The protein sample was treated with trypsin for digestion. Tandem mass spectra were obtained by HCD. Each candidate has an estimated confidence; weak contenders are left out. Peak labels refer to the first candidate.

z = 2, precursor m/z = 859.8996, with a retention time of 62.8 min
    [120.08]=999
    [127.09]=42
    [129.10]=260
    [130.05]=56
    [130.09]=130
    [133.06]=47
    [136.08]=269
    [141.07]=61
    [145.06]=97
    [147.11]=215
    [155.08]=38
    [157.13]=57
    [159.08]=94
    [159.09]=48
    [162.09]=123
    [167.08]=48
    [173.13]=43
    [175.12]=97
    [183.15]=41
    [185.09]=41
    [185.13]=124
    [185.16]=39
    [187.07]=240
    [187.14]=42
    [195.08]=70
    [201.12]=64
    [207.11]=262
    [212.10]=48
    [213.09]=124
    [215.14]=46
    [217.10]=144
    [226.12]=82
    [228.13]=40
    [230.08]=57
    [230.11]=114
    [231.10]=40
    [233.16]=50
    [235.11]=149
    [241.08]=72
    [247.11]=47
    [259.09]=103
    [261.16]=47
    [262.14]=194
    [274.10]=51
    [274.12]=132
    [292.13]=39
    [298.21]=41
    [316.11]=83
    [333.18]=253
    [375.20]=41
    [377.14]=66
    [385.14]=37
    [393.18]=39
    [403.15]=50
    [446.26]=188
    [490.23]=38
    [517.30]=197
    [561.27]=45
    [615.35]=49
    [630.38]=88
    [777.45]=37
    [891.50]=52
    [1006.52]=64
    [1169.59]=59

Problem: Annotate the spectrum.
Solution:
147.11: y1
262.14: y2
333.18: y3
446.26: y4
517.30: y5
630.38: y6
777.45: y7
891.50: y8
1006.52: y9
1169.59: y10
235.11: b2
292.13: b3
129.10: y1-H2O
130.09: y1-NH3
217.10: b2-H2O
274.12: b3-H2O
207.11: a2
145.06: int. SG
157.13: int. LA-CO
159.08: int. GE-CO
185.13: int. LA
187.07: int. GE
230.08: int. DN
231.10: int. EE-CO
233.16: int. FL-CO
241.08: int. EE-H2O
259.09: int. EE
261.16: int. FL
274.10: int. SGE
298.21: int. LAL
316.11: int. GEE
375.20: int. NFL
377.14: int. DNF
490.23: int. DNFL
120.08: imm(F)
136.08: imm(Y)

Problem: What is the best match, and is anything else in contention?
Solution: FSGEEYDNFLALADK
Confidence: high

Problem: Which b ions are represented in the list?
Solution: b2 and b3.

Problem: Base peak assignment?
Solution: The ion observed at m/z 120.08 is imm(F). It represents the immonium ion of phenylalanine.

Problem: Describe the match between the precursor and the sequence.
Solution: With a calculated m/z of 859.8990, the error comes to +0.6 ppm.

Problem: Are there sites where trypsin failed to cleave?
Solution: No missed sites.